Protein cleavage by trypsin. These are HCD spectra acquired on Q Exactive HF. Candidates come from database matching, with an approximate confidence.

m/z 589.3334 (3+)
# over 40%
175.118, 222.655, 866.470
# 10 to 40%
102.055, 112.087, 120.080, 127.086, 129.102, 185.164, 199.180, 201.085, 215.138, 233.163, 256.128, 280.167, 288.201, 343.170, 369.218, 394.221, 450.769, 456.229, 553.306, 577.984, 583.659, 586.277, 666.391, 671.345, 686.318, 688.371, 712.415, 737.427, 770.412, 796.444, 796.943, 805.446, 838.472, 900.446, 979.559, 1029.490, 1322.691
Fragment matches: 222.66: y3^2, 175.12: y1, 866.47: b7, 712.42: y12^2, 553.31: b4, 102.06: E immonium, 737.43: b6, 666.39: b5, 280.17: y4^2, 450.77: y7^2, 583.66: precursor-NH3^3, 671.35: y5-NH3, 112.09: R-NH3 immonium, 796.94: b13^2+i, 1322.69: b11, 770.41: y6-NH3, 796.44: b13^2, 805.45: y13^2, 688.37: y5, 343.17: b2, 979.56: b8, 369.22: b6^2, 201.09: int(AE), 394.22: y6^2, 838.47: a7
Call: RE[Carbamidomethyl]PLLAELVEDIRR
How sure: 45%
Other candidates: [Carbamidomethyl]-REPLLAELVEDIRR (30%)
Too few site-determining ions to place the modification firmly.
Observed mass: 1764.978 Da